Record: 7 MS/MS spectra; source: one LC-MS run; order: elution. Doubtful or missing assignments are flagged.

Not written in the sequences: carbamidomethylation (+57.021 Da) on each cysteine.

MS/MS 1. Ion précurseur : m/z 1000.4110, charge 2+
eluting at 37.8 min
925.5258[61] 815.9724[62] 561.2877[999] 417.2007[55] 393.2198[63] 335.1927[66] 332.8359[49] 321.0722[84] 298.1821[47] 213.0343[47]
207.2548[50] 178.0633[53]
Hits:
  CCNTDLCNSQSVPESTK [tentative, 60%]
  something else [tentative, 40%]
Measured neutral mass: 1998.807 Da
Labelled peaks:
mz,ion
561.2877,y(5)
321.0722,b(2)
335.1927,y(3)

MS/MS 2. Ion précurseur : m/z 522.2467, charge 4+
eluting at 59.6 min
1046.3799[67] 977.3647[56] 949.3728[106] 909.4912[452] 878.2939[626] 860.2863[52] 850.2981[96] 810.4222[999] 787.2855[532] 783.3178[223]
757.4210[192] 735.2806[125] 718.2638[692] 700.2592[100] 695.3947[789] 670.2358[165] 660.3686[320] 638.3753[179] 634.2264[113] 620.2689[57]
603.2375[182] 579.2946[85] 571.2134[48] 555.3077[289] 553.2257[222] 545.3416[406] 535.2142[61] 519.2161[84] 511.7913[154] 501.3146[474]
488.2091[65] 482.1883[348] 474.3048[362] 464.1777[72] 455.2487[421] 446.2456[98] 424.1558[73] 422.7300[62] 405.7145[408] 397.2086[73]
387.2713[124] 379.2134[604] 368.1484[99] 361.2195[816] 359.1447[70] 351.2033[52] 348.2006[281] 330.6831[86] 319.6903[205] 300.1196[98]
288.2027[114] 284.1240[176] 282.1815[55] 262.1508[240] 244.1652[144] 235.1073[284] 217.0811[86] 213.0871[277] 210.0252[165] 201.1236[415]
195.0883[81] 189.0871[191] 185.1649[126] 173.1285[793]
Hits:
  DTDRDDCVSLVDGHNVLR [confident, 99%]
Mass error: +1.5 ppm
Share of listed intensity explained: 56%
Measured neutral mass: 2084.958 Da
Labelled peaks:
mz,ion
810.4222,y(7)
173.1285,int. SL-CO
695.3947,y(6)
718.2638,b(6)
878.2939,b(7)
501.3146,y(4)
909.4912,y(8)
455.2487,y(8)++
201.1236,int. SL
405.7145,y(7)++
555.3077,y(10)++
348.2006,y(6)++
319.6903,y(5)++
189.0871,a(2)
603.2375,b(5)
638.3753,y(5)
511.7913,y(9)++
387.2713,y(3)
288.2027,y(2)
949.3728,a(8)
700.2592,b(6)-H2O
446.2456,y(8)-H2O++
850.2981,a(7)
217.0811,b(2)
195.0883,int. GH
424.1558,int. DGHN
1046.3799,b(9)-H2O
488.2091,b(4)
977.3647,b(8)
860.2863,b(7)-H2O

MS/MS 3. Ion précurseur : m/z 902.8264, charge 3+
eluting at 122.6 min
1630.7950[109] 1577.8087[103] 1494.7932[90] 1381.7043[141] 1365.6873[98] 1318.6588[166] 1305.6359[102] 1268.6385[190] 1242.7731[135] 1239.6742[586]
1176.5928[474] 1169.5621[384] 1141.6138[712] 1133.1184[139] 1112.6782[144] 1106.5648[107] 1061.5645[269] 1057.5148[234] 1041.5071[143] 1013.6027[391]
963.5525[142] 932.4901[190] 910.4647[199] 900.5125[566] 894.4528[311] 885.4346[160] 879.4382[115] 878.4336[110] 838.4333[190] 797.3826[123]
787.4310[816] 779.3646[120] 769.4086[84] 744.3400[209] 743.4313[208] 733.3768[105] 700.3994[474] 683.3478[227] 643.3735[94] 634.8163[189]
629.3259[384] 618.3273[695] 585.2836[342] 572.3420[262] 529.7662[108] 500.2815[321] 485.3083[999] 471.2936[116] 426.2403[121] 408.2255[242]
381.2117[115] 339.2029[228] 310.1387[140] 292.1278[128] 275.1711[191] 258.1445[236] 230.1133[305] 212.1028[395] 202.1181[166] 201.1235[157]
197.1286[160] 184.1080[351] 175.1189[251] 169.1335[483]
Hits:
  QTPVPEEGREVLMQVILSGASPLQK [tentative, 45%]
  QTPVPEEGREVLMQVLLSGASPLQK [tentative, 45%]
Measured neutral mass: 2705.457 Da
Labelled peaks for the first candidate:
mz,ion
485.3083,y(4)
787.4310,y(8)
900.5125,y(9)
700.3994,y(7)
212.1028,b(2)-H2O
1013.6027,y(10)
230.1133,b(2)
572.3420,y(5)
408.2255,b(4)-H2O
258.1445,y(2)-NH3
339.2029,int. PLQ
275.1711,y(2)
838.4333,b(15)-H2O++
1318.6588,b(12)-NH3
202.1181,a(2)
1112.6782,y(11)
963.5525,y(18)++
310.1387,b(3)-NH3
426.2403,b(4)
643.3735,y(6)
769.4086,y(8)-H2O

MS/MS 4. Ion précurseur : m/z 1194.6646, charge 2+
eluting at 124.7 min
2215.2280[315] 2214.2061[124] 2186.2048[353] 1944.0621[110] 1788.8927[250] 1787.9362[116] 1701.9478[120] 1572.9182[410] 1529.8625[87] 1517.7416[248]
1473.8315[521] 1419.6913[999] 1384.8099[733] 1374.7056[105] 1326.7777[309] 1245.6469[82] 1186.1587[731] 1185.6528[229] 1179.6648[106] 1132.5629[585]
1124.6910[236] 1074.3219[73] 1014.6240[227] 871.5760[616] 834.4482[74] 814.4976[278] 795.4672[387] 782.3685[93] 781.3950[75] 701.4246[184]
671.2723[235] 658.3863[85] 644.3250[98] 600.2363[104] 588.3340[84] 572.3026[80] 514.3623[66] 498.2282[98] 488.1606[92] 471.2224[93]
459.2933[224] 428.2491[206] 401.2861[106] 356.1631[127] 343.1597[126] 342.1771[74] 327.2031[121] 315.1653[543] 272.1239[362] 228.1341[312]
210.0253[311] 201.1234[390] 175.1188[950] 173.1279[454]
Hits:
  SINLNQEVFMANRPFLLLIR [fairly confident, 90%]
Mass error: -0.0 ppm
Share of listed intensity explained: 56%
Measured neutral mass: 2387.315 Da
Labelled peaks:
mz,ion
175.1188,y(1)
1186.1587,prec-NH3++
871.5760,y(7)
315.1653,b(3)
1473.8315,y(12)-NH3
173.1279,a(2)
1572.9182,y(13)-NH3
201.1234,b(2)
795.4672,y(13)++
2186.2048,a(19)
2215.2280,b(19) M+1
228.1341,int. IN
1326.7777,y(11)-NH3
1517.7416,b(13)
1124.6910,y(9)-NH3
1185.6528,prec-H2O++
428.2491,b(4)
2214.2061,b(19)
1701.9478,y(14)-NH3
1944.0621,y(16)-NH3
401.2861,y(3)
782.3685,b(7)-NH3
342.1771,int. NLN
514.3623,y(4)

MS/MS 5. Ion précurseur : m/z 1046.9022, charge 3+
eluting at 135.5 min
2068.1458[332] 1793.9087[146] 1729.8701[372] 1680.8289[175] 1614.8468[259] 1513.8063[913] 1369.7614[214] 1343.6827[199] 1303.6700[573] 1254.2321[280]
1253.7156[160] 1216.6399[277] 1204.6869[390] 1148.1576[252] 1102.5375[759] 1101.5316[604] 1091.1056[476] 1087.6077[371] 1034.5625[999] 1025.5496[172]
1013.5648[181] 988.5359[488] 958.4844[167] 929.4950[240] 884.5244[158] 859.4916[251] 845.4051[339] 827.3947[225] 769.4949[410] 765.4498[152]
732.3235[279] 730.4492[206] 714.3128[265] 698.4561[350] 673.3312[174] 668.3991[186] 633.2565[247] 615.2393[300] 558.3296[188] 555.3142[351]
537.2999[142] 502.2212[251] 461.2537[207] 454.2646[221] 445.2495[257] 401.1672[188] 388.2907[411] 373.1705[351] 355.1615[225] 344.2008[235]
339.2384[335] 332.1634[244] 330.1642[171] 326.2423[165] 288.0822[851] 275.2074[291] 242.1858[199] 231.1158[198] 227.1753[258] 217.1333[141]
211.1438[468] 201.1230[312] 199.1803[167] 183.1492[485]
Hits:
  GDDITMVLILPLKDTPLSEVEENLDLKK [confident, 99%]
Mass error: +2.1 ppm
Share of listed intensity explained: 73%
Measured neutral mass: 3137.685 Da
Labelled peaks:
mz,ion
1034.5625,y(18)++
1513.8063,y(13)
288.0822,b(3)
1303.6700,y(11)
988.5359,y(8)
183.1492,int. LP-CO
1091.1056,y(19)++
211.1438,int. LP
388.2907,y(3)
1729.8701,y(15)
1087.6077,y(9)
373.1705,a(4)
555.3142,int. PLKDT
845.4051,b(8)
339.2384,int. PLK
2068.1458,y(18)
201.1230,int. LS
615.2393,b(6)-H2O
275.2074,y(2)
732.3235,b(7)
1216.6399,y(10)
714.3128,b(7)-H2O
1614.8468,y(14)
227.1753,int. LI
445.2495,int. ITMV
502.2212,b(5)
859.4916,y(7)
633.2565,b(6)
332.1634,int. TMV
929.4950,y(16)++
344.2008,int. MVL
827.3947,b(8)-H2O
454.2646,int. PLKD
1369.7614,y(24)++
730.4492,y(6)
242.1858,int. LK
231.1158,int. MV
401.1672,b(4)
1025.5496,y(18)-H2O++
330.1642,int. DIT
199.1803,int. LI-CO
958.4844,b(9)
326.2423,int. VLI
1253.7156,y(22)++

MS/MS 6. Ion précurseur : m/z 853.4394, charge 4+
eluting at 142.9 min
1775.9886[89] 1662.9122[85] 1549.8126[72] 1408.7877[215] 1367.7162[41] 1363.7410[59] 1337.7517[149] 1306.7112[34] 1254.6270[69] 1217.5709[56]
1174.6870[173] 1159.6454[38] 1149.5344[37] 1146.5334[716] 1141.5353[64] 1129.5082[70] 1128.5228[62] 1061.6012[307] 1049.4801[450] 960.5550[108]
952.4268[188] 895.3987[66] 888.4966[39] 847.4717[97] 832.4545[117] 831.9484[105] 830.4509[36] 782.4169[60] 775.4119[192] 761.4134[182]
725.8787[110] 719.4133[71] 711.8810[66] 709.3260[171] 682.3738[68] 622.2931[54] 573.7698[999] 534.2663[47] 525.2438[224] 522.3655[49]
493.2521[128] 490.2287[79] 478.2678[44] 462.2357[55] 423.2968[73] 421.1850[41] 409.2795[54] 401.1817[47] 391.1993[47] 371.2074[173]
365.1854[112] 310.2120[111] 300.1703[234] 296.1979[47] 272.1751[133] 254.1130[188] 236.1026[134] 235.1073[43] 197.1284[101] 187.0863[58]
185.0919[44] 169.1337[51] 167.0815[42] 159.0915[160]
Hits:
  VPVLLGVTNHEFGWILPSSFAPPGWSEGFNR [confident, 99%]
Mass error: +1.1 ppm
Share of listed intensity explained: 66%
Measured neutral mass: 3409.728 Da
Labelled peaks:
mz,ion
573.7698,y(10)++
1146.5334,y(10)
1049.4801,y(9)
300.1703,int. WI
525.2438,y(9)++
775.4119,b(14)++
952.4268,y(8)
709.3260,y(6)
159.0915,imm. W
272.1751,int. WI-CO
493.2521,y(4)
832.4545,b(15)++ M+1
310.2120,int. PVL
831.9484,b(15)++
197.1284,b(2)
1775.9886,b(16)
1662.9122,b(15)
490.2287,int. PSSFA
423.2968,int. PVLL
1549.8126,b(14)
1129.5082,y(10)-NH3
682.3738,b(13)++
895.3987,y(7)
1128.5228,y(10)-H2O
1363.7410,b(13)
1217.5709,y(11)
409.2795,b(4)
622.2931,y(5)
169.1337,a(2)
522.3655,b(5)
296.1979,b(3)
185.0919,int. PS
235.1073,int. SF
167.0815,int. PS-H2O
888.4966,b(16)++
1159.6454,b(11)
1306.7112,b(12)

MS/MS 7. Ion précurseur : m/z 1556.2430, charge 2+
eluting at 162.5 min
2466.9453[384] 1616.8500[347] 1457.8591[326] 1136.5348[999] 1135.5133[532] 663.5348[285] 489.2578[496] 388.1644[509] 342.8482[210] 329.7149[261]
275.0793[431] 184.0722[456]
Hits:
  NCITSLNLEAYVEQLIDQFQQDWQR [tentative, 60%]
  something else [tentative, 40%]
Measured neutral mass: 3110.471 Da
Labelled peaks:
mz,ion
1135.5133,y(8)
388.1644,b(3)
489.2578,y(3)
275.0793,b(2)

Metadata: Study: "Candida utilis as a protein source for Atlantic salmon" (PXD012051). The sample material stems from Salmo salar. The sample: material: blood plasma. Protein cleavage by trypsin. Mass spectrometer: Q Exactive.